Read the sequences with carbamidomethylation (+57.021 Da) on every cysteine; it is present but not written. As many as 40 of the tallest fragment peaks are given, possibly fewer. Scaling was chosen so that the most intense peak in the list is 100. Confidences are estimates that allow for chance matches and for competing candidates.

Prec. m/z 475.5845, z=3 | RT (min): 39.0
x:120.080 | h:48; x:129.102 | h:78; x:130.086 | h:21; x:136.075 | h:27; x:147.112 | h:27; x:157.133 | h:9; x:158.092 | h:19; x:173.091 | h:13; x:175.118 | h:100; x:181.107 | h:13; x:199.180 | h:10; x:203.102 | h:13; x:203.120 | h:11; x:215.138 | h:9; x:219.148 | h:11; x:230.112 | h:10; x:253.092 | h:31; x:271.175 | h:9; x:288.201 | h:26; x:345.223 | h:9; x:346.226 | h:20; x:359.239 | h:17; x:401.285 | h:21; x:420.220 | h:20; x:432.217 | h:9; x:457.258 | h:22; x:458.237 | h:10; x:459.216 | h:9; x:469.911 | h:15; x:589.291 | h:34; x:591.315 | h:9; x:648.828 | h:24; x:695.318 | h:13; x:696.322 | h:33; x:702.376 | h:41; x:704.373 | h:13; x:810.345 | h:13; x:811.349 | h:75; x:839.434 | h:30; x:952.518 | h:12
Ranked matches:
1) KDTQLHLDDALR (99%)
PTMs: none
Chemical formula: C60H101N19O21
Precursor error: -7.2 ppm
Precursor neutral mass: 1423.732 Da
Cleavage: one end was not made by the enzyme
Order not shown by the fragments: none
Identified fragments:
175.118 y1
288.201 y2
359.239 y3
589.291 y5
702.376 y6
839.434 y7
420.220 y7^2
952.518 y8
591.315 y10^2
648.828 y11^2
173.091 b3^2
158.092 y1-NH3
271.175 y2-NH3
469.911 prec-NH3^3

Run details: The sample material stems from Mus musculus. The study examines how pancreatic cancer-induced cachexia changes the active kinome of skeletal muscle. Mice received orthotopic pancreatic cancer cells or a sham surgery. Quadriceps muscle was collected when tumour-bearing mice showed cachexia and was profiled by kinase inhibitor bead enrichment and LC-MS/MS. Sample details: strain: C57BL/6J; material: quadriceps muscle; extract: multiplexed kinase inhibitor bead enrichment. The enzyme used for digestion was trypsin. Run on Q Exactive HF, fragmented with HCD.